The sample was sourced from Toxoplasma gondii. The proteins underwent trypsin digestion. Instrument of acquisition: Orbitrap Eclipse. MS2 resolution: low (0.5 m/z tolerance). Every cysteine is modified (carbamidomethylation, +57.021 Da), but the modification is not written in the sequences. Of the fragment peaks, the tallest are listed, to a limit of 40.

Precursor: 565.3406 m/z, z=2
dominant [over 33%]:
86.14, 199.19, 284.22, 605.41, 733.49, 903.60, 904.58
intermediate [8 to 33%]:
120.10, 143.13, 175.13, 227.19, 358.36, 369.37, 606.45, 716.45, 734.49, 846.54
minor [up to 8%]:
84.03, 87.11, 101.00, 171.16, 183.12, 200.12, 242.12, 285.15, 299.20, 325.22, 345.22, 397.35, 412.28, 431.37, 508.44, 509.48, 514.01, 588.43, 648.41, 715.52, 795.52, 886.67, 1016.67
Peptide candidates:
#1 LLGIQPYGLR | very strong
Chemical formula: C53H88N14O13 | Calculated mass: 1128.6655 Da | Error: +1.0 ppm | Backbone bonds with an ion: 7 of 9 | Source protein: LETM1 family protein (TGME49_288400, S8EWP8) | Residues: 501-510 | Organism: Toxoplasma gondii | Observed mass: 1128.667 Da | Residues whose order the peaks leave open: P6-Y7, G8-L9
Ion assignments:
175.13,y1
345.22,y3
605.41,y5
733.49,y6
846.54,y7
903.60,y8
1016.67,y9
227.19,b2
284.22,b3
397.35,b4
588.43,y5-NH3
715.52,y6-H2O
716.45,y6-NH3
886.67,y8-NH3
199.19,a2
369.37,a4
606.45,y5 M+1
734.49,y6 M+1
904.58,y8 M+1